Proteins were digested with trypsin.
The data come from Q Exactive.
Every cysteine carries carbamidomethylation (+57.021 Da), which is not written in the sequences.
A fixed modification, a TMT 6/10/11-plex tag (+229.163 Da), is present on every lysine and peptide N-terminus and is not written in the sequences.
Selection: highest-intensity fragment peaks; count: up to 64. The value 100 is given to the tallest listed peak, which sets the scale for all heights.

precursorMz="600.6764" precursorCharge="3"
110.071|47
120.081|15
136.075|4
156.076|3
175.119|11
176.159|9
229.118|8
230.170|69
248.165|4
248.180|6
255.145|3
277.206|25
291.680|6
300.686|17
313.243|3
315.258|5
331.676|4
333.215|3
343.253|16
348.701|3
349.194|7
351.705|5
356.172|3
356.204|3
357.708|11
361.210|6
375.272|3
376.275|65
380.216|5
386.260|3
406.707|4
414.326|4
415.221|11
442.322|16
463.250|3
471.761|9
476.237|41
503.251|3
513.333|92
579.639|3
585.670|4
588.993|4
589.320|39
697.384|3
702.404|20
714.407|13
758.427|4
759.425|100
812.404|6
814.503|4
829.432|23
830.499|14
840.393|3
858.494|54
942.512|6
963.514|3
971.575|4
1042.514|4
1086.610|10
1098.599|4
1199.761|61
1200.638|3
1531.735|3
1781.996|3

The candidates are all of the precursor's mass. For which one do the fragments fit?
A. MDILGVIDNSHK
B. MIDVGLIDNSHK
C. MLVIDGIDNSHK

Answer A: MDILGVIDNSHK. Counting the matched b and y ions gives 19 for A, 15 for B and 14 for C.

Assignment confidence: 99%
Peak assignments: 759.43 (b5), 513.33 (y2), 230.17 (tag ion), 376.28 (y1), 858.49 (b6), 110.07 (immonium H), 476.24 (b2), 589.32 (b3), 829.43 (y5), 702.40 (b4), 300.69 (y3²⁺), 830.50 (a6), 714.41 (y4), 415.22 (y5²⁺), 357.71 (y4²⁺), 1086.61 (b8), 471.76 (y6²⁺), 229.12 (int DI), 349.19 (y4-NH3²⁺), 942.51 (y6), 361.21 (b1), 291.68 (y3-H2O²⁺), 812.40 (y5-NH3), 1098.60 (y8), 971.58 (b7), 406.71 (y5-NH3²⁺), 1200.64 (b9), 697.38 (y4-NH3), 348.70 (y4-H2O²⁺), 333.22 (a1), 463.25 (y6-NH3²⁺)